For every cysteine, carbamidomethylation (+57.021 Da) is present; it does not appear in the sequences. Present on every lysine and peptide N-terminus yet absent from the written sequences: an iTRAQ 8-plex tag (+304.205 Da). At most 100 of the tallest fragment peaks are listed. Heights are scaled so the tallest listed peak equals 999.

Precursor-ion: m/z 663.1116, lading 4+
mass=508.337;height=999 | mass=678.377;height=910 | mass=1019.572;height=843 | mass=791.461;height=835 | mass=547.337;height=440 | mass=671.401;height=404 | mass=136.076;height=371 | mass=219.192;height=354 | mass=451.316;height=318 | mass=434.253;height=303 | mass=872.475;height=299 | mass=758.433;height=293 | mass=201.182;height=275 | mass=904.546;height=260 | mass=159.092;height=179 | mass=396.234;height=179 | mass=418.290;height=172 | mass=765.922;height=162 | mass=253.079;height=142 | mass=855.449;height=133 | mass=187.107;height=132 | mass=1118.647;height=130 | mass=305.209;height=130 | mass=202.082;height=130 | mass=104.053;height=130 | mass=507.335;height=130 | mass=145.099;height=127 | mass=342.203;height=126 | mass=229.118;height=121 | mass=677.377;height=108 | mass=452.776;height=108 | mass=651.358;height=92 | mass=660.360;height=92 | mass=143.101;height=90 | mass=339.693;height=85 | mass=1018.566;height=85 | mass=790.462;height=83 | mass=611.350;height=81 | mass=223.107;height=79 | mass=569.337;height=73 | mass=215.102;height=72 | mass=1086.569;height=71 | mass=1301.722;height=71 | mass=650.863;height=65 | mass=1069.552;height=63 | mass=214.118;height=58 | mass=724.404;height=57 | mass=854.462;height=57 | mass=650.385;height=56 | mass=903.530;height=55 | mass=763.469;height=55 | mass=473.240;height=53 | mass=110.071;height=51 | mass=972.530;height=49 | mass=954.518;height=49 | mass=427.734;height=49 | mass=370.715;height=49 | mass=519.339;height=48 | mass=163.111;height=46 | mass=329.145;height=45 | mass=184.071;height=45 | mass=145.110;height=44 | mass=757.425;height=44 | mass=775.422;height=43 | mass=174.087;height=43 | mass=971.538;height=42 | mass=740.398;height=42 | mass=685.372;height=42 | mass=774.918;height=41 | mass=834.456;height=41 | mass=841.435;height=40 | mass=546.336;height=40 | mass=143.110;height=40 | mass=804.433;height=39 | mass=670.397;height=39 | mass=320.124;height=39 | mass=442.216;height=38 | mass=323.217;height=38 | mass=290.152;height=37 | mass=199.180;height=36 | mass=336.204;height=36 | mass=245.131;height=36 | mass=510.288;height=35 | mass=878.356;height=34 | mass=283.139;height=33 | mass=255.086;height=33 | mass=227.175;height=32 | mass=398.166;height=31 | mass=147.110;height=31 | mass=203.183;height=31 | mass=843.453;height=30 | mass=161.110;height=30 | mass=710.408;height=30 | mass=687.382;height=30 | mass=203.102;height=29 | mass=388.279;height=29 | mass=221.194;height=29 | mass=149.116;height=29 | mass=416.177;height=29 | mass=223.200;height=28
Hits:
  KIGDDYFTFITECK 0.90
Mods: only the fixed ones; Chemical formula: C100[13C]21H189N26[15N]3O34S; Calculated monoisotopic mass: 2648.4288 Da; Precursor mass error: -4.3 ppm; Bond coverage: 9 of 13; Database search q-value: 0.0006; Protein: T-complex protein 1 subunit gamma (C7M84_004987, A0A3R7MH58); Species: Penaeus vannamei; Neutral mass: 2648.417 Da
Fragment ions: 451.316: y1 | 611.350: y2 | 740.398: y3 | 841.435: y4 | 954.518: y5 | 569.337: b5^2 | 650.863: b6^2 | 724.404: b7^2 | 774.918: b8^2 | 765.922: b8-18^2 | 136.076: Imm-Y | 305.209: cleaved tag | 775.422: b8^2 isotope
Probably co-isolated: EIMLLDVNSYGK (3+, m/z 664.04): 508.337: y2 | 547.337: b2 | 671.401: y3 | 678.377: b3 | 758.433: y4 | 791.461: b4 | 872.475: y5 | 904.546: b5 | 971.538: y6 | 1019.572: b6 | 1086.569: y7

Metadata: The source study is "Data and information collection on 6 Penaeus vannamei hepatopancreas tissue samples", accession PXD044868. organism=Penaeus vannamei. Recorded for this sample: material: hepatopancreas; treatment: white spot syndrome virus infection; time: 12 h post infection. Enzymatic digestion was performed using trypsin. The data come from Q Exactive HF.